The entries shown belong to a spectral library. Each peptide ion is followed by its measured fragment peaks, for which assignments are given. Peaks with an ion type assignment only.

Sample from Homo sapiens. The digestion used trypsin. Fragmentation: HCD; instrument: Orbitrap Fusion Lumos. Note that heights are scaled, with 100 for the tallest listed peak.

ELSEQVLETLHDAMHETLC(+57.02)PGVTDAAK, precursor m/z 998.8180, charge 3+
199.072|16.3 internal-SE-H2O
215.140|62.7 a2
217.083|30.3 internal-SE
218.151|14.3 y2
225.125|12.2 b2-H2O
228.136|15.3 internal-QV
243.136|22.5 b2
258.110|15.3 internal-EQ
289.189|22.6 y3
312.159|25.7 b3-H2O
345.143|36.7 internal-SEQ
404.216|13.5 y4
441.202|19.9 b4-H2O
470.231|14.7 internal-PGVTD
505.266|32.5 y5
569.261|20.1 b5-H2O
587.278|23.1 b5
668.329|20.7 b6-H2O
686.338|18.4 b6
758.409|100.0 y8
799.421|13.1 b7
910.450|23.6 b8-H2O
918.441|59.8 y9
926.928|32.4 y17^2+
983.470|16.9 y18^2+
1031.522|19.8 y10
1033.994|24.4 y19^2+
1089.513|19.1 y20-H2O^2+
1098.516|38.9 y20^2+
1132.578|41.4 y11
1155.055|67.2 y21^2+
1204.590|36.0 y22^2+
1260.111|13.7 y23-NH3^2+
1261.614|34.3 y12
1268.612|14.2 y23^2+
1376.666|21.0 y25^2+
1398.677|26.6 y13
1600.758|15.5 y15
1601.757|16.7 y15 isotope
1715.794|12.5 y16
Chance of being right: 0.99